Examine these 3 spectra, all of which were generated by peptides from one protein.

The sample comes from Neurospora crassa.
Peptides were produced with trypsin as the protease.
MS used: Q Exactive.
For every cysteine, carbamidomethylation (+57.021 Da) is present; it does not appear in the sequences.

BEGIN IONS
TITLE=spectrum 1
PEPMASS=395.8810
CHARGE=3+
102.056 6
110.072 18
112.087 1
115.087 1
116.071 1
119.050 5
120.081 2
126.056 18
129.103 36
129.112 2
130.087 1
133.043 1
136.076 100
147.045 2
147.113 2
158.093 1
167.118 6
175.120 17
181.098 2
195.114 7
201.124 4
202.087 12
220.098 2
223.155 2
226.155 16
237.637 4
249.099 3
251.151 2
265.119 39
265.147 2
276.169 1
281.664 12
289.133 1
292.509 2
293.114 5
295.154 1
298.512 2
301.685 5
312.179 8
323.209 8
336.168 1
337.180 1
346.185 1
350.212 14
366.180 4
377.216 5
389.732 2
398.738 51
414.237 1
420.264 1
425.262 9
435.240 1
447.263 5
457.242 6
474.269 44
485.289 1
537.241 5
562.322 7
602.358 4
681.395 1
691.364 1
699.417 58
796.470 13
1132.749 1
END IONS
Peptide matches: {"YEPPPKPTTR": 0.99}
Fragment ions:
- imm. E, 102.056
- imm. R-NH3, 112.087
- imm. Y, 136.076
- y1-NH3, 158.093
- internal-PP-CO, 167.118
- y1, 175.120
- internal-PP, 195.114
- internal-PK, 226.155
- y4(2+), 237.637
- a2, 265.119
- y2, 276.169
- b2, 293.114
- y8(3+), 298.512
- y5(2+), 301.685
- internal-PPK, 323.209
- y6(2+), 350.212
- y3, 377.216
- y7-H2O(2+), 389.732
- y7(2+), 398.738
- internal-PPPK, 420.264
- y8(2+), 447.263
- y4-NH3, 457.242
- y4, 474.269
- y5, 602.358
- y6, 699.417
- y7, 796.470

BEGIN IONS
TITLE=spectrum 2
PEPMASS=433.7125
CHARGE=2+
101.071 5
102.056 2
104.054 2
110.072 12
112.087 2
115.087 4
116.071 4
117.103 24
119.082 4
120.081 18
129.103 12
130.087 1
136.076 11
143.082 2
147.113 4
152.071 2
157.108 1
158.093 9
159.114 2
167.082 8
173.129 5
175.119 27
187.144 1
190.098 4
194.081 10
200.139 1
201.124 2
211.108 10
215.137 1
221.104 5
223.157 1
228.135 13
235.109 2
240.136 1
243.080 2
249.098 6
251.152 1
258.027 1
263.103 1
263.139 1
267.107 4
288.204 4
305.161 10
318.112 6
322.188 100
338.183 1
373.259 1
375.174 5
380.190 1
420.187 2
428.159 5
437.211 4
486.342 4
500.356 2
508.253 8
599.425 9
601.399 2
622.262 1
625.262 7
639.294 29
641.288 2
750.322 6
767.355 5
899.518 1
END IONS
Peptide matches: {"VQMADFR": 0.99}
Fragment ions:
- imm. Q, 101.071
- imm. M, 104.054
- imm. R-NH3, 112.087
- imm. F, 120.081
- y1-H2O, 157.108
- y1-NH3, 158.093
- y1, 175.119
- a2, 200.139
- b2-NH3, 211.108
- b2, 228.135
- internal-DF-CO, 235.109
- internal-DF, 263.103
- y2-NH3, 305.161
- internal-MAD, 318.112
- y2, 322.188
- y6-H2O(2+), 375.174
- y3-NH3, 420.187
- y3, 437.211
- y4, 508.253
- y5-NH3, 622.262
- y5, 639.294
- y6-NH3, 750.322
- y6, 767.355

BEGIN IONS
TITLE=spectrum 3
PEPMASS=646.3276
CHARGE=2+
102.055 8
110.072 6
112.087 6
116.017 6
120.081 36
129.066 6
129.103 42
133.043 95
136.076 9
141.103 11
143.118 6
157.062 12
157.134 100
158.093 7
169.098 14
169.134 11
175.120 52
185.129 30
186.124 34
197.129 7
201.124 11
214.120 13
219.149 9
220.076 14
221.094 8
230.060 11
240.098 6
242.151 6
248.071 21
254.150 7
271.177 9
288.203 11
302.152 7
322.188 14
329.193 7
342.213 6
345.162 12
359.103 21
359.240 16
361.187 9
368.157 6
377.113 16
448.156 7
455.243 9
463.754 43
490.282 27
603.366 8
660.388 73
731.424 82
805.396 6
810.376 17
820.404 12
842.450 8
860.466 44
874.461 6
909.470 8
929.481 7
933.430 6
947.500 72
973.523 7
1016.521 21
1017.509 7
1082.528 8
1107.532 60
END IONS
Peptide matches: {"AICSEAGLMALR": 0.99}
Fragment ions:
- imm. E, 102.055
- imm. R-NH3, 112.087
- internal-AG, 129.066
- imm. C(cam), 133.043
- a2, 157.134
- y1-NH3, 158.093
- y1, 175.120
- b2, 185.129
- internal-CS-CO, 220.076
- internal-CS-H2O, 230.060
- internal-AGL, 242.151
- internal-CS, 248.071
- y2-NH3, 271.177
- y2, 288.203
- internal-GLM, 302.152
- y6-NH3(2+), 322.188
- y3-NH3, 342.213
- b3, 345.162
- internal-CSE-H2O, 359.103
- y3, 359.240
- internal-CSE, 377.113
- y4, 490.282
- y5, 603.366
- y6, 660.388
- y7, 731.424
- y8-H2O, 842.450
- y8, 860.466
- y9-H2O, 929.481
- b9, 933.430
- y9, 947.500
- y10, 1107.532

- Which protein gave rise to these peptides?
  26S proteasome regulatory subunit 4 homolog (rpt-2, F5HCG6).

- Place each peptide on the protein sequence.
  YEPPPKPTTR (27-36), AICSEAGLMALR (416-427), VQMADFR (433-439).

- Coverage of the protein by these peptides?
  Of 459 residues, they cover 29 (6%).